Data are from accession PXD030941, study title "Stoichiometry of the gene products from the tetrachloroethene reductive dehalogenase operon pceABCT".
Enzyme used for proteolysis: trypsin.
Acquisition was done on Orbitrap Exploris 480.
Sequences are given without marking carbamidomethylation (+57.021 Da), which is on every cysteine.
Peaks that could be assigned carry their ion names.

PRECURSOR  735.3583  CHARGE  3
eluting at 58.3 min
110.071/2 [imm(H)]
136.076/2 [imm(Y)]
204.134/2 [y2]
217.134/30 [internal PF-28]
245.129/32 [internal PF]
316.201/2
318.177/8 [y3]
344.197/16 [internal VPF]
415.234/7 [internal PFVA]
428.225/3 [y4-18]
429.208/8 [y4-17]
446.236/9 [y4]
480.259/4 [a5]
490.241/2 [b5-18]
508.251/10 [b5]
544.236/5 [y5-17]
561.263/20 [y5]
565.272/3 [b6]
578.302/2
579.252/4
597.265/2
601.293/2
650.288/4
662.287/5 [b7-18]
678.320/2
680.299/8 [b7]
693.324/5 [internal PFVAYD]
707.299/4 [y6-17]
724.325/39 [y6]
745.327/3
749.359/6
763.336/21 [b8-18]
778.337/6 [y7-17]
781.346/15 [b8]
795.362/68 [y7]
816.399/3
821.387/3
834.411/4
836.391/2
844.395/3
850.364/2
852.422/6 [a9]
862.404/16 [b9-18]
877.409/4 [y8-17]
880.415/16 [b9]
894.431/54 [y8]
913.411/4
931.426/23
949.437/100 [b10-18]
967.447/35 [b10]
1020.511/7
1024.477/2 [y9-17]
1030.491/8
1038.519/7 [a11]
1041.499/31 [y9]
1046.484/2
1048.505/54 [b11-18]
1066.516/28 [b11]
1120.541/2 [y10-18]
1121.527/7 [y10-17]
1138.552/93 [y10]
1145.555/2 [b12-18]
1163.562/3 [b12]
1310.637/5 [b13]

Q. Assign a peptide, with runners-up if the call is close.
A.
1) EAVAHGDTVSVPFVAYDQNGK (0.99)